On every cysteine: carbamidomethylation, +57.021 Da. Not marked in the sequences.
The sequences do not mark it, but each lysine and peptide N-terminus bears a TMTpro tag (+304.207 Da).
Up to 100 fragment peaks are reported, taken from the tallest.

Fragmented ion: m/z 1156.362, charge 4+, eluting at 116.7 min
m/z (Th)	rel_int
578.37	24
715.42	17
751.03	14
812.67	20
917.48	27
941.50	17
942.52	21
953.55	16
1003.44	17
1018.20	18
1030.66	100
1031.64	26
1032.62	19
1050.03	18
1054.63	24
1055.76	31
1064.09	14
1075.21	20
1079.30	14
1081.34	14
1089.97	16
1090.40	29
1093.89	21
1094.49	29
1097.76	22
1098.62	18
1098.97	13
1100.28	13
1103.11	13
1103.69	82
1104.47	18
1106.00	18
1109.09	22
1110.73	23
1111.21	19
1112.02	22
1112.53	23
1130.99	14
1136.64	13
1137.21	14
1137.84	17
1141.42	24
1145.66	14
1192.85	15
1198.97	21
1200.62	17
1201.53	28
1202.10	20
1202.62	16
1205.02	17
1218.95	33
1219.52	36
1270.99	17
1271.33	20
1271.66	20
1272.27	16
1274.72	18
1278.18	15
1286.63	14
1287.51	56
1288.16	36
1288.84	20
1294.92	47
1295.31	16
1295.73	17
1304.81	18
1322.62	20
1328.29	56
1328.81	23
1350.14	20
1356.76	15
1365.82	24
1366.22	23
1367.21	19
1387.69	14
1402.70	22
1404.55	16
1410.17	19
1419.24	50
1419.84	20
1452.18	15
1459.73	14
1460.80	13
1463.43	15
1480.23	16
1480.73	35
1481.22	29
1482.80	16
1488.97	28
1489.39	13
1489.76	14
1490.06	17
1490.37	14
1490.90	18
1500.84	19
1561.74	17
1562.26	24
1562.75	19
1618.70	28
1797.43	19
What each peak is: 578.37 b(2); 917.48 b(6); 941.50 y(8); 1030.66 b(7); 1031.64 b(7) iso1; 1054.63 y(9); 1202.10 b(19) 2+; 1218.95 y(18) 2+; 1274.72 b(9); 1287.51 y(19) 2+; 1294.92 b(29) 3+; 1459.73 y(12); 1460.80 y(12) iso1; 1480.73 y(23) 2+; 1500.84 b(11); 1561.74 y(24) 2+; 1797.43 y(28) 2+
Call: LCPGGQLPFLLYGTEVHTDTNKIEEFLEAVLCPPR - near certain
Modifications: only the fixed ones
Formula: C197[13C]14H331N47[15N]4O60S2
Monoisotopic mass: 4621.4210 Da
Intensity explained: 23%
Taxon: Homo sapiens
Residues the ladder does not order: L1-C2, P3-Q6, P8-F9, G13-V16, T18-D19, T20-I23, E24-F26, E28-A29, V30-R35

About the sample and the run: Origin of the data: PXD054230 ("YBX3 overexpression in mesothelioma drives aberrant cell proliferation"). Taxon: Homo sapiens. Sample conditions: material: cultured cells; mixed conditions: mesothelioma patient-derived cell lines 7T, 8T, 13T and healthy primary control cells. The sample was digested using trypsin. Acquisition: CID on Orbitrap Fusion Lumos. Low-resolution MS/MS; allow 0.5 m/z on fragment masses.